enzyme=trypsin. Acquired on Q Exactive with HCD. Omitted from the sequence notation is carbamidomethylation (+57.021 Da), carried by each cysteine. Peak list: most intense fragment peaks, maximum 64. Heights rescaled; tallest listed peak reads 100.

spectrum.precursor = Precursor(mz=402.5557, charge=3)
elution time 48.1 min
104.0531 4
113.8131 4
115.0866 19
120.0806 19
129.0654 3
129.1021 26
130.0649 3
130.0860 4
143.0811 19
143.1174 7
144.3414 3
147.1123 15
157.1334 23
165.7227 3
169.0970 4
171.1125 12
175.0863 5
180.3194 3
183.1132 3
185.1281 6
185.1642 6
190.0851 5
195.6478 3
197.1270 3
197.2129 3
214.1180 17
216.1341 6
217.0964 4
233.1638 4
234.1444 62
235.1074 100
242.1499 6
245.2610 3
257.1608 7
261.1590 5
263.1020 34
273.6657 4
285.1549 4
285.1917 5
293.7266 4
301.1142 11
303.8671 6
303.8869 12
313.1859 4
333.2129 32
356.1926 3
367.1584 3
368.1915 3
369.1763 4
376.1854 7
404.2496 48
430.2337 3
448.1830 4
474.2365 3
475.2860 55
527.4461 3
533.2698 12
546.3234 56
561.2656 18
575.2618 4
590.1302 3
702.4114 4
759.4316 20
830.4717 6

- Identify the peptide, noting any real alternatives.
  DFLAGGVAAAVSK
Match probability: 0.99

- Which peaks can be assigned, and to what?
  115.0866	internal AA-CO
120.0806	imm(F)
129.0654	internal AG
129.1021	y1-H2O
130.0860	y1-NH3
143.0811	internal AA
143.1174	internal VA-CO
147.1123	y1
157.1334	internal LA-CO
171.1125	internal VA
185.1281	internal LA
214.1180	internal GGV
216.1341	y2-H2O
233.1638	internal FL-CO
234.1444	y2
235.1074	a2
242.1499	internal LAG
261.1590	internal FL
263.1020	b2
273.6657	y6^2
285.1549	internal AGGV
313.1859	internal VAAA
333.2129	y3
376.1854	b3
404.2496	y4
475.2860	y5
533.2698	a6
546.3234	y6
561.2656	b6
702.4114	y8
759.4316	y9
830.4717	y10

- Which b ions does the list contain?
  b2, b3 and b6.